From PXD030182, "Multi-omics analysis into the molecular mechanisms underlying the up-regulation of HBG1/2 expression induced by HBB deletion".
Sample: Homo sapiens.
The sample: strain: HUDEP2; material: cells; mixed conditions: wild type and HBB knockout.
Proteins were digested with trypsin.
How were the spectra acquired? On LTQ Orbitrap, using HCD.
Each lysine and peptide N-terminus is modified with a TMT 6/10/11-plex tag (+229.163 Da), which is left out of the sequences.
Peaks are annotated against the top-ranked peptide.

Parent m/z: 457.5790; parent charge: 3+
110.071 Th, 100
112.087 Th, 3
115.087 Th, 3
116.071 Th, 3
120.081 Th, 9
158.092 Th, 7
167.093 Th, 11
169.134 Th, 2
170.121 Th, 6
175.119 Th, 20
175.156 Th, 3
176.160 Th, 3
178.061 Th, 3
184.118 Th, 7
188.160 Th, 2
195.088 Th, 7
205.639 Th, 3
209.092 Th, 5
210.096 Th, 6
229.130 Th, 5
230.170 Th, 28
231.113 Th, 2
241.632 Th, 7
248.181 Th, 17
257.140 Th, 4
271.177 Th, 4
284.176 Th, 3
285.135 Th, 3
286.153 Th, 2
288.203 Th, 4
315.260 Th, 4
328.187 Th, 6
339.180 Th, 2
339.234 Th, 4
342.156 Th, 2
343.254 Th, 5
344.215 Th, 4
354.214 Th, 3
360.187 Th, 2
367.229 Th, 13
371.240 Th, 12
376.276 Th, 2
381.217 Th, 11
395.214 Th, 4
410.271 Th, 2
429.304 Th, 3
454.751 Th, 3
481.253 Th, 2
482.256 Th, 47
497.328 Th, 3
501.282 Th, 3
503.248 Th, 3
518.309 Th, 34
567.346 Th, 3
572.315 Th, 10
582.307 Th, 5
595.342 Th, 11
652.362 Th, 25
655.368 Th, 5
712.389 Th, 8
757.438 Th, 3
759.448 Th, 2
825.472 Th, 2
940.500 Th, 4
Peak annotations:
| m/z | ion |
|---|---|
| 175.119 | y1 |
| 288.203 | y2 |
| 582.307 | y4 |
| 360.187 | y5++ |
| 367.229 | b1 |
| 184.118 | b1++ |
| 482.256 | b2 |
| 241.632 | b2++ |
| 595.342 | b3 |
| 652.362 | b4 |
| 395.214 | b5++ |
| 158.092 | y1-NH3 |
| 271.177 | y2-NH3 |
| 371.240 | y3-CH4SO |
| 518.309 | y4-CH4SO |
| 655.368 | y5-CH4SO |
| 328.187 | y5-CH4SO++ |
| 712.389 | y6-CH4SO |
| 825.472 | y7-CH4SO |
| 940.500 | y8-CH4SO |
| 339.234 | a1 |
| 567.346 | a3 |
| 167.093 | int. GH-CO |
| 195.088 | int. GH |
| 257.140 | int. HF-CO |
| 285.135 | int. HF |
| 342.156 | int. GHF |
| 110.071 | Imm-H |
| 112.087 | Imm-R-NH3 |
| 120.081 | Imm-F |
| 230.170 | cleaved tag |
Top candidate: HDLGHFM[Oxidation]LR (99%)
Mods: oxidation on M7; Elemental formula: C58[13C]4H96N17[15N]O15S; Calculated monoisotopic mass: 1369.7128 Da; Precursor error: +1.7 ppm; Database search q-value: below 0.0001; Source protein: Flavin reductase (NADPH) (BLVRB, P30043); Position in protein: 179-187; Measured neutral mass: 1369.715 Da; Residues the ladder does not order: F6-M7